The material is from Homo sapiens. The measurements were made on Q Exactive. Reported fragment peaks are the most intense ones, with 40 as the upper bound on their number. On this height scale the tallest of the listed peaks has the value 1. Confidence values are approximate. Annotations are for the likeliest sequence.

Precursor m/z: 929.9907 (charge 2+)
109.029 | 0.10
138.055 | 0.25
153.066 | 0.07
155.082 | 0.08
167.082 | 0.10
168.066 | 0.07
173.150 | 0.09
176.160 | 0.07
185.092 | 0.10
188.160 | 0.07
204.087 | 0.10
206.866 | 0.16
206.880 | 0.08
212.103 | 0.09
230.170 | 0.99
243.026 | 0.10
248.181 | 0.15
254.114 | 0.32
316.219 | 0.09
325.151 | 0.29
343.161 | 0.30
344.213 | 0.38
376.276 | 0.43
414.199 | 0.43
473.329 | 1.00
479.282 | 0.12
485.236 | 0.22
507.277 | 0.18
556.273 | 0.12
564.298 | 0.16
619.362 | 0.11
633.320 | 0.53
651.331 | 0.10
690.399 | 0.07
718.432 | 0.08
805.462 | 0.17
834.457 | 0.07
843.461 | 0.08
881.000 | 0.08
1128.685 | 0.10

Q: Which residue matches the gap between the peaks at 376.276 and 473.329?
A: Difference 97.053, in line with proline (P) (residue mass 97.053).

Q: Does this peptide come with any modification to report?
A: Yes, list a TMT 6/10/11-plex tag on the N-terminus, phosphorylation on S4 and a TMT 6/10/11-plex tag on K13.

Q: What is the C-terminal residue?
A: Lysine (K)

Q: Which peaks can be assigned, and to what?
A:
376.28,y1+ +K[TMT6plex]
473.33,y2+ +P
718.43,y5+ +GST
805.46,y6+ +S
1128.69,y9+ +PLI
344.21,b1+ +[TMT6plex]-N
507.28,b2+ +Y
564.30,b3+ +G
633.32,b4-H3PO4+
843.46,b6-H3PO4+
316.22,a1+
479.28,a2+
881.00,prec-H3PO4++
343.16,int GSTP
230.17,cleaved tag

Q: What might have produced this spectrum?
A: [TMT6plex]-NYGS[Phospho]PLISGSTPK[TMT6plex] [almost certain, 99%]